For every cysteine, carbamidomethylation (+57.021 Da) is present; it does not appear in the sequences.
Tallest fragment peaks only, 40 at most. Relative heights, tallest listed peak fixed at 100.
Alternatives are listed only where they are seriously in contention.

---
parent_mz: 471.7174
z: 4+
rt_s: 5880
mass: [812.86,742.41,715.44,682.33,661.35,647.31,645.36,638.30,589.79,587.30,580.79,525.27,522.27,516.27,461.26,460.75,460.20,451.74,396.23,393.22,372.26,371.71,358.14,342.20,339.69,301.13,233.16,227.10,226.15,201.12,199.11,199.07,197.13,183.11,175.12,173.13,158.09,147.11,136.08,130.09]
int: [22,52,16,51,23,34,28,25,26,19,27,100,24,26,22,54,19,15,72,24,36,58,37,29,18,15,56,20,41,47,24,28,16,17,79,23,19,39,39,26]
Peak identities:
175.12  y1
393.22  y3
522.27  y4
339.69  y5^2
396.23  y6^2
460.75  y7^2
525.27  y8^2
589.79  y9^2
647.31  y10^2
812.86  y13^2
158.09  y1-NH3
661.35  y5-NH3
451.74  y7-H2O^2
516.27  y8-H2O^2
580.79  y9-H2O^2
638.30  y10-H2O^2
358.14  b3-NH3
460.20  int(KDTD)
Candidate: MKDTDN(deam)EEEIREAFR
Posterior probability: 99%
Modifications: deamidation on N6; Molecular formula: C77H122N22O31S; Theoretical neutral mass: 1882.8367 Da; Error: +2.0 ppm; Cleavages seen: 10 of 14; Protein match: Calmodulin-like protein 3 (CALML3, P27482); Position in protein: 77-91; Taxon: Homo sapiens

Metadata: The biological material was derived from Homo sapiens. Sample details: material: cell line; strain: OVKATE. Proteolysis: trypsin. Acquired with HCD fragmentation.